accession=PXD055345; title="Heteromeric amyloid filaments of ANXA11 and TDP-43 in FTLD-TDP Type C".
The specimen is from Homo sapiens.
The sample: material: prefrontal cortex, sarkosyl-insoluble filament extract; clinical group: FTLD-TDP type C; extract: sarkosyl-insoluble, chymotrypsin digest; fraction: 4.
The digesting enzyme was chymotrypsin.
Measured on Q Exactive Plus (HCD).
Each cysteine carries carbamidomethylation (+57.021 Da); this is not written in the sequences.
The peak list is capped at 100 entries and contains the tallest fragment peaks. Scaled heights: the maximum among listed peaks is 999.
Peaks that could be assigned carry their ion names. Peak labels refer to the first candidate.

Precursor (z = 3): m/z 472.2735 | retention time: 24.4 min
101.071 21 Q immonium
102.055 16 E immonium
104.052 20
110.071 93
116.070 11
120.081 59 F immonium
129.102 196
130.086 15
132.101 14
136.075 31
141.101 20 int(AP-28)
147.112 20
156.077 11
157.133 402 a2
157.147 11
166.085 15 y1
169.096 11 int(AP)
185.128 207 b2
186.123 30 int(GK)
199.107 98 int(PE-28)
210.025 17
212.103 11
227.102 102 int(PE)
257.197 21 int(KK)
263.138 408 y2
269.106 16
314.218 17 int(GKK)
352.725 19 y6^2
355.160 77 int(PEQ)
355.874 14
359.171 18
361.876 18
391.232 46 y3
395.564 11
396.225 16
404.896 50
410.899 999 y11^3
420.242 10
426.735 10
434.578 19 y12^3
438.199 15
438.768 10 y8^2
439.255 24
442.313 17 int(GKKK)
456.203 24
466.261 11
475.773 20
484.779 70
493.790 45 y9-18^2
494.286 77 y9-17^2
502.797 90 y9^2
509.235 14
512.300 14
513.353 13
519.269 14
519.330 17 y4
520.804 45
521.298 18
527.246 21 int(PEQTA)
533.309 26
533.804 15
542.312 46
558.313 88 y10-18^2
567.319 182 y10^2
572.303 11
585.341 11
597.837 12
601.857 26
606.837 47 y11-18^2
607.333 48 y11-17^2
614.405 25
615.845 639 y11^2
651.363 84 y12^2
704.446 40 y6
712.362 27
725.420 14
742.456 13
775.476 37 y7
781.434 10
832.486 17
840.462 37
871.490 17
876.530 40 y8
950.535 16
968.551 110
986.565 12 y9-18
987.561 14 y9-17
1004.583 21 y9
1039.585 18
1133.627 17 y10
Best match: LAPEQTAGKKKPF, probability 0.99
PTMs: none
Mass error: +0.5 ppm
Intensity explained: 75%
Protein match: Aminopeptidase B (RNPEP, Q9H4A4)
Species: Homo sapiens
Precursor neutral mass: 1413.799 Da
Stretches of unproven order: G8-K9